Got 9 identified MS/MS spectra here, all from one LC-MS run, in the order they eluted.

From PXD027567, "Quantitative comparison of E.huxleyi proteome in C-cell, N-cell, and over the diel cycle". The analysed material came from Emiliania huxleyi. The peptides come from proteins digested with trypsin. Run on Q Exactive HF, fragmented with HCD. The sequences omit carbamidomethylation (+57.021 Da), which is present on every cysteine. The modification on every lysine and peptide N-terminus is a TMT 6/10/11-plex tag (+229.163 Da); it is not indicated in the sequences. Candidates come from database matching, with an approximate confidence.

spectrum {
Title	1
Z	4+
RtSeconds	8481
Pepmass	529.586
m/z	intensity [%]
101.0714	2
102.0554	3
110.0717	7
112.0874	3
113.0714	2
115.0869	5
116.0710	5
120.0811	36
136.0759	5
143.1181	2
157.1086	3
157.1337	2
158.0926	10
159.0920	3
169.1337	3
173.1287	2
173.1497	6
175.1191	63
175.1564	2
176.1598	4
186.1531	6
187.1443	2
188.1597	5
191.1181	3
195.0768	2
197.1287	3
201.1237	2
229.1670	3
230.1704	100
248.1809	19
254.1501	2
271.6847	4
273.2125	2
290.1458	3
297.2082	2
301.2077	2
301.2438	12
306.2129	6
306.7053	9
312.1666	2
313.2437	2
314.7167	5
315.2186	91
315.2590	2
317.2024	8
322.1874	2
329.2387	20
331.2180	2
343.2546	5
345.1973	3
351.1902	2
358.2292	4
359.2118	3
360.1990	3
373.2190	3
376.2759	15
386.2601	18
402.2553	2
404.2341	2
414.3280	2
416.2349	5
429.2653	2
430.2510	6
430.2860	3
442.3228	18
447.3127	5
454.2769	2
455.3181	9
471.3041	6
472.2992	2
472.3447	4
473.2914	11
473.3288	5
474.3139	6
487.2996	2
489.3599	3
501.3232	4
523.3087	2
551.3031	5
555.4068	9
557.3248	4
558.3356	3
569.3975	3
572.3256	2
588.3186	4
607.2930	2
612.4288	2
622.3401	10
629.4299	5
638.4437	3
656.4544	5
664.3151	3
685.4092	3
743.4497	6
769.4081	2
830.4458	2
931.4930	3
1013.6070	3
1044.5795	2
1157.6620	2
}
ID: VLLTLEDKDPKR isolated at M+1, 0.99
Matched peaks:
  102.06 Imm-E
  112.09 Imm-R-NH3
  157.11 y1-H2O
  158.09 y1-NH3
  175.12 y1
  230.17 tag ion
  301.24 a1
  306.71 y3-NH3 2+
  315.22 y3 2+
  329.24 b1
  414.33 a2
  442.32 b2
  555.41 b3
  558.34 y10 3+
  588.32 internal DKD
  629.43 y3
  638.44 b4-H2O
  656.45 b4
  743.45 b9 2+
  1013.61 b7

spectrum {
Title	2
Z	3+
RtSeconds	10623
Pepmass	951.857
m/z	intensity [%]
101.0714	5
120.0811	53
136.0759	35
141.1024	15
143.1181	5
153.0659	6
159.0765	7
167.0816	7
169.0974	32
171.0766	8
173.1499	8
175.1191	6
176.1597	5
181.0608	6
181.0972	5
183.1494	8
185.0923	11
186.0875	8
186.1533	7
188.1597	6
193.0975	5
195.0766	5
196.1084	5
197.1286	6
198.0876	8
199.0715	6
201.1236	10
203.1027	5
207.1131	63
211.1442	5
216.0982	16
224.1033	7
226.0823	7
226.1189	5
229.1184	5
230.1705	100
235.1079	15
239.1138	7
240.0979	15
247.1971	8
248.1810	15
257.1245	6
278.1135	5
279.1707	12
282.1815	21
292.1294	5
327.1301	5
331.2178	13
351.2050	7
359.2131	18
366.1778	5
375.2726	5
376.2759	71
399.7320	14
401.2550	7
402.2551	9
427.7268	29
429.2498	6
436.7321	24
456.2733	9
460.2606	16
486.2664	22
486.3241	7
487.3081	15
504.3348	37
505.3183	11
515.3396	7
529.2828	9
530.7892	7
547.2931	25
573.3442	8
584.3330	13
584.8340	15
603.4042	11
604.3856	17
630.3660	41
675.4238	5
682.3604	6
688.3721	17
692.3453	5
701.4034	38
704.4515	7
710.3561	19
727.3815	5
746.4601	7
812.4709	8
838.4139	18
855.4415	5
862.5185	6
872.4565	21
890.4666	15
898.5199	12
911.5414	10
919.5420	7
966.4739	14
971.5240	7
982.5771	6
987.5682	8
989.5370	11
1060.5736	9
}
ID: TALDAPLAQGYGLTETTGGTTVQK isolated at M+2, 0.99
Matched peaks:
  101.07 Imm-Q
  136.08 Imm-Y
  198.09 internal TGG-H2O
  216.10 internal TGG
  230.17 tag ion
  257.12 internal AQG
  278.11 internal GYG
  282.18 internal APL
  331.22 b1
  376.28 y1
  402.26 b2
  486.32 y2-H2O
  487.31 y2-NH3
  504.33 y2
  515.34 b3
  603.40 y3
  630.37 b4
  701.40 b5
  704.45 y4
  862.52 y6
  911.54 b7
  919.54 y7
  982.58 b8

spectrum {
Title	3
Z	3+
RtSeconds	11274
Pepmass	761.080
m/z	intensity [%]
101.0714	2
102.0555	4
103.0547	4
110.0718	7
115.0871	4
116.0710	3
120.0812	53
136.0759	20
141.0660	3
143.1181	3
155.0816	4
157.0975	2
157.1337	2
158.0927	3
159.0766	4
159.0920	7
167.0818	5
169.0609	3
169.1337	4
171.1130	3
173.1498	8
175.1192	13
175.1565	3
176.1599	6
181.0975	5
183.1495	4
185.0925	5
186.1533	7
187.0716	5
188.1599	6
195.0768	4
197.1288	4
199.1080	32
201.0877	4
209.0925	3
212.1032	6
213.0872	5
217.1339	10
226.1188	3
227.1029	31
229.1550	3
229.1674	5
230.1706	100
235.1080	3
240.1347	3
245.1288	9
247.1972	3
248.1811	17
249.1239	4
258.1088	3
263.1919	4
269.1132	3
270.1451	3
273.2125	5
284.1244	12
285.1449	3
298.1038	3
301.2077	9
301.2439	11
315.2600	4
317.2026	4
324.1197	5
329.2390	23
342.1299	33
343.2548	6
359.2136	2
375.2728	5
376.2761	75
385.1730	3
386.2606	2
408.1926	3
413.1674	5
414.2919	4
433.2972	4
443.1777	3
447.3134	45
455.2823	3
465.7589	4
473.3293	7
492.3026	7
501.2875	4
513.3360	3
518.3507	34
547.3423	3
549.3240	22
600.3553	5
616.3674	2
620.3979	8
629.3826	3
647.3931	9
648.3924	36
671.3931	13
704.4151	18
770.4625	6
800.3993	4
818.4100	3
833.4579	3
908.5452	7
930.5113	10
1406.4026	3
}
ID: VYGVLFTPEDPEGEAAK isolated at M+1, 0.99
Matched peaks:
  102.06 Imm-E
  120.08 Imm-F
  136.08 Imm-Y
  230.17 tag ion
  258.11 internal GEA
  284.12 internal PEG
  301.24 a1
  324.12 internal PED-H2O
  329.24 b1
  342.13 internal PED
  376.28 y1
  413.17 internal PEGE
  443.18 internal TPED
  447.31 y2
  465.76 y7 2+
  492.30 b2
  518.35 y3
  549.32 b3
  620.40 a4
  629.38 y4-H2O
  647.39 y4
  648.39 b4
  704.42 y5
  833.46 y6
  908.55 b6
  930.51 y7

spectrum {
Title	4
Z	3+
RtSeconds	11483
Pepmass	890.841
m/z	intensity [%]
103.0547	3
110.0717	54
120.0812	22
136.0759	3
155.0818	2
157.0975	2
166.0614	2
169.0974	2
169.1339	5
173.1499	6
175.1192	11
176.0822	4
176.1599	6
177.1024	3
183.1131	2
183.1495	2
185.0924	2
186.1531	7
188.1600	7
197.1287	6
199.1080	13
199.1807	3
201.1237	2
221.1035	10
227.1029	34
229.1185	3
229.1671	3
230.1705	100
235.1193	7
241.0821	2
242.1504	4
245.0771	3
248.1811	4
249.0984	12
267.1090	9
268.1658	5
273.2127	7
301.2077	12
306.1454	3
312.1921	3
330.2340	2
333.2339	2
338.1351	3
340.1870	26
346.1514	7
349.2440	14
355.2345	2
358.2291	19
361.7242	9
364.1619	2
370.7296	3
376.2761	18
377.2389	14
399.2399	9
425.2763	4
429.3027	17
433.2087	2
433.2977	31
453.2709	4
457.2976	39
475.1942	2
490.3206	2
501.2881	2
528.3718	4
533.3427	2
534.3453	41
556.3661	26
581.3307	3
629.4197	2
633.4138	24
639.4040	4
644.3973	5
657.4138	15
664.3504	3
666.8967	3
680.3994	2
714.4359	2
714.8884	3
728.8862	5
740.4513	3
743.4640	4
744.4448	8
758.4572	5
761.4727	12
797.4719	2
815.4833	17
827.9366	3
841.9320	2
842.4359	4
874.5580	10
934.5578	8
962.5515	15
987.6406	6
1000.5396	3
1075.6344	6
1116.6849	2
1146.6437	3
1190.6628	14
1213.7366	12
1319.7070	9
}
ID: AGVVTTGFIDEHPELLQVTGK isolated at M+1, 0.99
Matched peaks:
  110.07 Imm-H
  120.08 Imm-F
  157.10 internal GV
  183.11 internal VT-H2O
  199.11 internal PE-CO
  201.12 internal VT
  227.10 internal PE
  229.12 internal ID
  230.17 tag ion
  235.12 internal HP
  242.15 internal LQ
  245.08 internal DE
  249.10 internal EH-H2O
  267.11 internal EH
  273.21 a1
  301.21 b1
  306.15 internal TGF
  330.23 a2
  340.19 internal PEL
  346.15 internal EHP-H2O
  355.23 internal LLQ
  358.23 b2
  364.16 internal EHP
  376.28 y1
  429.30 a3
  433.21 internal GFID
  433.30 y2
  453.27 internal PELL
  457.30 b3
  528.37 a4
  534.35 y3
  556.37 b4
  581.33 internal PELLQ
  629.42 a5
  633.41 y4
  639.40 b5-H2O
  657.41 b5
  666.90 y10-H2O 2+
  680.40 internal PELLQV
  728.89 b12 2+
  740.45 b6-H2O
  743.46 y5-H2O
  744.44 y5-NH3
  758.46 b6
  761.47 y5
  797.47 b7-H2O
  815.48 b7
  841.93 b14 2+
  842.44 b14 2+ 13C
  874.56 y6
  934.56 a8
  962.55 b8
  987.64 y7
  1075.63 b9
  1116.68 y8
  1190.66 b10
  1213.74 y9
  1319.71 b11

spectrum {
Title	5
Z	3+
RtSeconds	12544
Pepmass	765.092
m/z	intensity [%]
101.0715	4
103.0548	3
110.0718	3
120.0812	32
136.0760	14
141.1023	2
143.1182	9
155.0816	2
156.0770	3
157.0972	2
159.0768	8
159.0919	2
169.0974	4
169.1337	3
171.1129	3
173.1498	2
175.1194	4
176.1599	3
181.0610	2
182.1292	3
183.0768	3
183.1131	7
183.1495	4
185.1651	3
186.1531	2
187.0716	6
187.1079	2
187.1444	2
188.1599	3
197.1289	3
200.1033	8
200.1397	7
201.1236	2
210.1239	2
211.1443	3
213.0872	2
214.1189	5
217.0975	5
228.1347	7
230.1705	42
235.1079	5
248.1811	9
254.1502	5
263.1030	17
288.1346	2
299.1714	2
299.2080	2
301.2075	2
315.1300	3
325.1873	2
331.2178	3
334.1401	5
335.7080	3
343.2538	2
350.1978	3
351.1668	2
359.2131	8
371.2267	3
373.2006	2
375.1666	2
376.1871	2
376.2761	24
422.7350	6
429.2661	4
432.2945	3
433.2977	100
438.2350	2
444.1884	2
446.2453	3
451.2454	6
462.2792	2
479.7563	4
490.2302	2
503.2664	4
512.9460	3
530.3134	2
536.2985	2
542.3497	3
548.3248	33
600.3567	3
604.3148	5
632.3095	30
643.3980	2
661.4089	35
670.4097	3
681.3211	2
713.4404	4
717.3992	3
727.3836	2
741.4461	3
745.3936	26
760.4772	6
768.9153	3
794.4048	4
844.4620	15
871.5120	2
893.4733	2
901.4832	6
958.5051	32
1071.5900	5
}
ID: ESGEIVGGIFDAQVLDGK isolated at M+1, 0.99
Matched peaks:
  101.07 Imm-Q
  120.08 Imm-F
  143.12 internal GI-CO
  157.10 internal VG
  159.08 internal GE-CO
  171.11 internal GI
  187.07 internal GE
  200.10 internal AQ
  200.14 internal QV-CO
  214.12 internal VGG
  228.13 internal QV
  230.17 tag ion
  235.11 internal FD-CO
  263.10 internal FD
  299.17 internal AQV
  315.13 internal DAQ
  331.22 a1
  334.14 internal FDA
  359.21 b1
  376.19 internal IFD
  376.28 y1
  433.30 y2
  446.25 b2
  503.27 b3
  530.31 y3-H2O
  548.32 y3
  604.31 a4
  632.31 b4
  643.40 y4-H2O
  661.41 y4
  717.40 a5
  727.38 b5-H2O
  745.39 b5
  760.48 y5
  844.46 b6
  871.51 y6-NH3
  901.48 b7
  958.51 b8
  1071.59 b9

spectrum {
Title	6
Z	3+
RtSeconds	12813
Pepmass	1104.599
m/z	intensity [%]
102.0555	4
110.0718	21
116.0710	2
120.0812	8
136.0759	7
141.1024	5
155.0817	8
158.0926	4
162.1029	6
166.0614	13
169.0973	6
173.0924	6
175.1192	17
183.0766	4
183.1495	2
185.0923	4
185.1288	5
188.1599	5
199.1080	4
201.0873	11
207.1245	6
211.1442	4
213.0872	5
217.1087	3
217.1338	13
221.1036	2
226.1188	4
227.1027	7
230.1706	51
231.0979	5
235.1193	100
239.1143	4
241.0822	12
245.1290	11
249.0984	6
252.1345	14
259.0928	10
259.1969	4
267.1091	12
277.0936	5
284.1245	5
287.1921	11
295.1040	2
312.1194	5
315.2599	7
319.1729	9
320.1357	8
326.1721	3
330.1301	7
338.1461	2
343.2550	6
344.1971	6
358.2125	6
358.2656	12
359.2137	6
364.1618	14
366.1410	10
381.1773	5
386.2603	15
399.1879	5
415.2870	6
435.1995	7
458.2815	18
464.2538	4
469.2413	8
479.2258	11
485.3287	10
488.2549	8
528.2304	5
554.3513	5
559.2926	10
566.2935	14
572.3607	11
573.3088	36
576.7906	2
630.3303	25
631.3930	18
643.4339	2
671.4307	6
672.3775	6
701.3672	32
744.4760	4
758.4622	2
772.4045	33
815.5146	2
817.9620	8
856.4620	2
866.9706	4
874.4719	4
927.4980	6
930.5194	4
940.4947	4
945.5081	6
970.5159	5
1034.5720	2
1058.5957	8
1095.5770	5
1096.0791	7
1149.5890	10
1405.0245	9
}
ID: GVVSVSFEADGKPQQSDPFVLVPHEAL isolated at M+1, 0.90
Matched peaks:
  102.06 Imm-E
  110.07 Imm-H
  120.08 Imm-F
  185.13 y2-H2O
  226.12 y4-H2O 2+
  230.17 tag ion
  259.20 a1
  287.19 b1
  320.14 internal HEA-H2O
  338.15 internal HEA
  344.20 internal PFV
  358.27 a2
  364.16 internal PHE
  386.26 b2
  435.20 internal PHEA
  469.24 y4
  485.33 b3
  554.35 b4-H2O
  566.29 y5
  572.36 b4
  643.43 a5
  671.43 b5
  758.46 b6
  817.96 b12 2+
  930.52 b14 2+
  1034.57 b8
  1095.58 b17 2+
  1096.08 b17 2+ 13C

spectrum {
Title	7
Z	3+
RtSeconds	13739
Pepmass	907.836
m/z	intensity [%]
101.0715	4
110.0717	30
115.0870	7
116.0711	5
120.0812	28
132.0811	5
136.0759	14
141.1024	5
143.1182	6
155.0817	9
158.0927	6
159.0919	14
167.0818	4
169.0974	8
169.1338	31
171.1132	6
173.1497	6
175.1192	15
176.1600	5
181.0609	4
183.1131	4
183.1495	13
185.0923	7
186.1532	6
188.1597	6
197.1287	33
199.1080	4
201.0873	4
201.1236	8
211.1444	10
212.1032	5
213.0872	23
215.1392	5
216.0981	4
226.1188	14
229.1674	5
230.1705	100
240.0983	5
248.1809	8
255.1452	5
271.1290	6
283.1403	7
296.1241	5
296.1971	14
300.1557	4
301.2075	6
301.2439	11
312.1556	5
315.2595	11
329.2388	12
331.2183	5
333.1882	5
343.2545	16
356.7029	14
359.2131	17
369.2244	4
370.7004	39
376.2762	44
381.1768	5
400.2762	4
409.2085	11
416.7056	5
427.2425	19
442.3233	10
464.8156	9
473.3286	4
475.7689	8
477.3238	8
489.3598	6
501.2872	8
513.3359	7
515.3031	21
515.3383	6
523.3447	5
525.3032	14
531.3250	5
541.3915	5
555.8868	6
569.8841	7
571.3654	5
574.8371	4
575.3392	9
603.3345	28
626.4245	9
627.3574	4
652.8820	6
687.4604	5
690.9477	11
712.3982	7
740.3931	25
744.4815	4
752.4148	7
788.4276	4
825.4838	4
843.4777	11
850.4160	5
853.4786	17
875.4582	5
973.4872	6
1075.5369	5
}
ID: EPFHIPVVVGLLDAESGAEVVASR isolated at M+1, 0.99
Matched peaks:
  110.07 Imm-H
  120.08 Imm-F
  158.09 y1-NH3
  175.12 y1
  216.10 internal SGA
  230.17 tag ion
  296.20 internal PVV
  300.16 internal LDA
  331.22 a1
  333.19 y3
  359.21 b1
  370.70 b4 2+
  427.24 b5 2+
  475.77 b6 2+
  525.30 b7 2+
  531.33 y5
  574.84 b8 2+
  575.34 a3
  603.33 b3
  652.88 b10 2+
  712.40 a4
  740.39 b4
  788.43 y8
  825.48 a5
  853.48 b5
  875.46 y9
  1075.54 y11

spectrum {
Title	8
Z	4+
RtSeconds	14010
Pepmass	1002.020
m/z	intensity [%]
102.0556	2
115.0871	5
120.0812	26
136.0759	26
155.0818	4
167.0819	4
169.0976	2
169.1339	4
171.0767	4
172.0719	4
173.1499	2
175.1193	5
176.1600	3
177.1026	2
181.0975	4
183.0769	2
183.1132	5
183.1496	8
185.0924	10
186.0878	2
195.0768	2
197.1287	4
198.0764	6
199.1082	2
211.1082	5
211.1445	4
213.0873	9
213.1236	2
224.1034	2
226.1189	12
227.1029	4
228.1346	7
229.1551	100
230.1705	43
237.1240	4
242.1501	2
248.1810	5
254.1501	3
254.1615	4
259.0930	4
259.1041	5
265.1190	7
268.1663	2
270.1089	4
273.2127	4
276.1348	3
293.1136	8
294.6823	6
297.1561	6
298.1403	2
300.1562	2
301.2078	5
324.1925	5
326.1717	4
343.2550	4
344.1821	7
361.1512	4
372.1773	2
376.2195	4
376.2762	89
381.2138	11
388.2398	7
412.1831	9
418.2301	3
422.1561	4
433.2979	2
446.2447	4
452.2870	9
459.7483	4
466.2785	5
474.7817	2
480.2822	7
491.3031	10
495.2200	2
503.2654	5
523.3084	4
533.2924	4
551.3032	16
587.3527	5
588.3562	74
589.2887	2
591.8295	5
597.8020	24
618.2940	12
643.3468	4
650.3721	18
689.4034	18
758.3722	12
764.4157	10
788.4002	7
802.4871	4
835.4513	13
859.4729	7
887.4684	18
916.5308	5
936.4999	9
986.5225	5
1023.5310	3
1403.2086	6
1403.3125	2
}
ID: ASYVNATSNGFAVGTYEELIPQADM(ox)VLNLTPDK isolated at M+2, 0.90
Matched peaks:
  102.06 Imm-E
  120.08 Imm-F
  136.08 Imm-Y
  228.13 internal AVG
  230.17 tag ion
  259.10 internal SNG
  273.21 a1
  276.13 internal GFA
  294.68 y3 2+
  297.16 internal PQA
  301.21 b1
  372.18 internal EEL
  376.28 y1
  388.24 b2
  412.18 internal PQAD
  422.16 internal YEE
  452.29 internal LIPQ
  491.30 y2
  523.31 a3
  533.29 b3-H2O
  551.30 b3
  588.36 y3
  650.37 b4
  689.40 y4
  764.42 b5
  802.49 y5
  835.45 b6
  916.53 y6
  936.50 b7
  1023.53 b8

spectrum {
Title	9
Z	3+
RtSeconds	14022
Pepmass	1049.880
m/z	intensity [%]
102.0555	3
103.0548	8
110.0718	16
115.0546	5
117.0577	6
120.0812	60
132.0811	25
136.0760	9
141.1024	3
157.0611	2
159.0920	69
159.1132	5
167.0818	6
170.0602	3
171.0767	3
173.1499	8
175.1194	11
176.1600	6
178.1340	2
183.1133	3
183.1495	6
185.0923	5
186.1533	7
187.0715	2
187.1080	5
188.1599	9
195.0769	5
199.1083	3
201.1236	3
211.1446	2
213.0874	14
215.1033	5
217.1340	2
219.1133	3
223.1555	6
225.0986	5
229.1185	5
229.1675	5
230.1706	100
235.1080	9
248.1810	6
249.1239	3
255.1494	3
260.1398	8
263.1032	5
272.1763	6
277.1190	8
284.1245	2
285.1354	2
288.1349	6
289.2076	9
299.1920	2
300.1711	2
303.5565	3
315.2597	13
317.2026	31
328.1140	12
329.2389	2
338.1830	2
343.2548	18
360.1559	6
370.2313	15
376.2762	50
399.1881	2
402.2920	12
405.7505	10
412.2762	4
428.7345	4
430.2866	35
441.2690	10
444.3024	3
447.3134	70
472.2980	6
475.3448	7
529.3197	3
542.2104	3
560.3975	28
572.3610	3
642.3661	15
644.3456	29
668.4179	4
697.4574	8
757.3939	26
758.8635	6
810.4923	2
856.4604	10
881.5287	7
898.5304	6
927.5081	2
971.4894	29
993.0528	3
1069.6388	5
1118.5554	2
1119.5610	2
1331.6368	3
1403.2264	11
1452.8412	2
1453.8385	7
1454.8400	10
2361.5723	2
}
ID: SLPDDVDFETWIDSVEGLNSHIAK isolated at M+2, 0.99
Matched peaks:
  102.06 Imm-E
  110.07 Imm-H
  120.08 Imm-F
  159.09 Imm-W
  159.11 internal SV-CO
  183.15 internal LP-CO
  185.09 internal PD-CO
  187.07 internal EG
  187.11 internal SV
  201.12 internal ID-CO
  211.14 internal LP
  213.09 internal PD
  215.10 internal DV
  225.10 internal SH
  229.12 internal ID
  230.17 tag ion
  235.11 internal DF-CO
  249.12 internal FE-CO
  260.14 internal TW-CO
  263.10 internal DF
  272.18 internal WI-CO
  277.12 internal FE
  288.13 internal TW
  289.21 a1
  300.17 internal WI
  317.20 b1
  328.11 internal PDD
  338.18 internal SHI
  376.28 y1
  402.29 a2
  412.28 b2-H2O
  430.29 b2
  447.31 y2
  542.21 internal PDDVD
  560.40 y3
  642.37 b4
  697.46 y4
  757.39 b5
  856.46 b6
  898.53 y6
  971.49 b7
  1118.56 b8
  1119.56 b8 13C